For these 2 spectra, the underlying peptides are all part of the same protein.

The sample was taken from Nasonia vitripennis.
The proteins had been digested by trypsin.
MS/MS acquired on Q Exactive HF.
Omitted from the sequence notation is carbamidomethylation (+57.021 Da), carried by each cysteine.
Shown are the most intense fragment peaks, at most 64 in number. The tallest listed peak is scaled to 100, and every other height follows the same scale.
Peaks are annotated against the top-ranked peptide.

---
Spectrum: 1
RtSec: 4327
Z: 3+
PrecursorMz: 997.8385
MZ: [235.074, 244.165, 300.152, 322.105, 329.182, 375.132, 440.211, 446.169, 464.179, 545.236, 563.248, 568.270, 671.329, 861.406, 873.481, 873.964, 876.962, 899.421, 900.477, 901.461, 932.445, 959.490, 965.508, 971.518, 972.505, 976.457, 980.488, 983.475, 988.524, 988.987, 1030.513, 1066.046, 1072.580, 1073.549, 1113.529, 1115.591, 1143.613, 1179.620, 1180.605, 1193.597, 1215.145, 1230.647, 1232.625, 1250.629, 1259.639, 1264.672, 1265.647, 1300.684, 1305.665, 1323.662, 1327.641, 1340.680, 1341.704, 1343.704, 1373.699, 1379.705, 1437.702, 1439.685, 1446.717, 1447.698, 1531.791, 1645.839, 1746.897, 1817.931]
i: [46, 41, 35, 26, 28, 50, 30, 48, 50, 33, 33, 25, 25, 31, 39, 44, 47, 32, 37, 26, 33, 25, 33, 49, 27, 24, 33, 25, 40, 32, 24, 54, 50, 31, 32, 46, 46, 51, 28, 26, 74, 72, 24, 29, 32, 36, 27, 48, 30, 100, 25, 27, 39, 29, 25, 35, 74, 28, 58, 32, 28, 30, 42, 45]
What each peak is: 1215.145 -> y25^2, 1230.647 -> y13, 1066.046 -> y22^2, 1179.620 -> y24^2, 1072.580 -> y11, 464.179 -> b5, 375.132 -> b4-H2O, 971.518 -> y10, 446.169 -> b5-H2O, 235.074 -> b2, 1143.613 -> y12, 1115.591 -> y23^2, 1817.931 -> y19, 873.964 -> y18^2, 1746.897 -> y18, 244.165 -> y2, 900.477 -> y9, 1264.672 -> y26^2, 545.236 -> b6-H2O, 932.445 -> b10, 563.248 -> b6, 861.406 -> b9, 1645.839 -> y17, 1343.704 -> y14, 329.182 -> int(SAAV), 1531.791 -> y16, 322.105 -> b3
Suggested sequence: SM[Oxidation]SAAVAQVAEIATNSTLSATANATANGKPK (confidence 0.99)

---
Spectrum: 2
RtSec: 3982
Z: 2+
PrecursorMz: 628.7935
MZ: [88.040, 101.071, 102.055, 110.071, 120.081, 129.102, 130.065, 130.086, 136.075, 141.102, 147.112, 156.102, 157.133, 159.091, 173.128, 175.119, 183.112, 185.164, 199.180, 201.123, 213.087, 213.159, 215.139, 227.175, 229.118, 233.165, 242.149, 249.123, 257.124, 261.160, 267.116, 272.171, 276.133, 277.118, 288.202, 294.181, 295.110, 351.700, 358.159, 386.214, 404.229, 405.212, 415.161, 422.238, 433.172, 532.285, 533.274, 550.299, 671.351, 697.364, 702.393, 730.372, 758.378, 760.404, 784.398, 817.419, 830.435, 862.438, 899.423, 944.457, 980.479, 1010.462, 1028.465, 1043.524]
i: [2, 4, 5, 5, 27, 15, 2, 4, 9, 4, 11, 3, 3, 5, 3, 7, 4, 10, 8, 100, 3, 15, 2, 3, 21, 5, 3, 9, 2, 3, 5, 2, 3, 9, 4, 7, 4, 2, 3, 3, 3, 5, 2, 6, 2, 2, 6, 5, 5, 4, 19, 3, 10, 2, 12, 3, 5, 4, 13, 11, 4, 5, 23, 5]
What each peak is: 201.123 -> a2, 120.081 -> F immonium, 1028.465 -> y8, 229.118 -> b2, 129.102 -> y1-H2O, 899.423 -> y7, 784.398 -> y6, 147.112 -> y1, 294.181 -> y2, 422.238 -> y3, 533.274 -> y4-NH3, 102.055 -> E immonium, 1010.462 -> y8-H2O, 550.299 -> y4, 405.212 -> y3-NH3, 130.086 -> y1-NH3, 101.071 -> Q immonium, 697.364 -> y5, 404.229 -> y3-H2O, 276.133 -> int(FQ), 358.159 -> b3, 532.285 -> y4-H2O, 257.124 -> int(QQ), 88.040 -> a1
Suggested sequence: DIEDSFQQFK (confidence 0.99)
Probably mixed in: VLVWSGLDNPR [z=2] - 175.119 -> y1, 213.159 -> b2, 272.171 -> y2, 386.214 -> y3, 758.378 -> y7, 944.457 -> y8, 1043.524 -> y9

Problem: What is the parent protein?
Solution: GB1/RHD3-type G domain-containing protein (100123659, A0A7M7QWV9).

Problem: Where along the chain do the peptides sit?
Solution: DIEDSFQQFK (521-530), SMSAAVAQVAEIATNSTLSATANATANGKPK (627-657).

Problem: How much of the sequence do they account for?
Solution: Coverage: 41 of 659 residues, 6%.